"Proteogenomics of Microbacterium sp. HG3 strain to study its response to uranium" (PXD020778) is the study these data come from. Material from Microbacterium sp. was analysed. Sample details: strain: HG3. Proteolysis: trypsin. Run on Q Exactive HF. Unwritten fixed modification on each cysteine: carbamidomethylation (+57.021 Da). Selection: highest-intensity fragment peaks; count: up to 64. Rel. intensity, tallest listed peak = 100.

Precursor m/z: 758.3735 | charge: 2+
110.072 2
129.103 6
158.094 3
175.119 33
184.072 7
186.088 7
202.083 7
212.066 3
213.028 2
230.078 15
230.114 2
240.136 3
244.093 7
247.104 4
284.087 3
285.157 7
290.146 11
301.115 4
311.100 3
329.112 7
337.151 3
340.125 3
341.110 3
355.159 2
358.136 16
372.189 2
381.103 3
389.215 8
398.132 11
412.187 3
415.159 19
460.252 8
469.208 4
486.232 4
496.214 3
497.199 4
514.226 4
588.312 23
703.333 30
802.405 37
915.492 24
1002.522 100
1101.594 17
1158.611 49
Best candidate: NDQGVSLVDQAVDR (0.99)
Modified residues: none
Precursor mass error: -0.0 ppm
Backbone bonds with an ion: 12 of 13
Precursor neutral mass: 1514.732 Da
Fragment matches: 175.119 -> y1 +R, 290.146 -> y2 +D, 389.215 -> y3 +V, 460.252 -> y4 +A, 588.312 -> y5 +Q, 703.333 -> y6 +D, 802.405 -> y7 +V, 915.492 -> y8 +L, 1002.522 -> y9 +S, 1101.594 -> y10 +V, 1158.611 -> y11 +G, 230.078 -> b2 +ND, 358.136 -> b3 +Q, 415.159 -> b4 +G, 514.226 -> b5 +V, 158.094 -> y1-NH3, 372.189 -> y3-NH3, 212.066 -> b2-H2O, 340.125 -> b3-H2O, 341.110 -> b3-NH3, 398.132 -> b4-NH3, 496.214 -> b5-H2O, 497.199 -> b5-NH3, 202.083 -> a2, 486.232 -> a5, 186.088 -> int(QG), 244.093 -> int(DQ), 285.157 -> int(QGV), 301.115 -> int(DQG)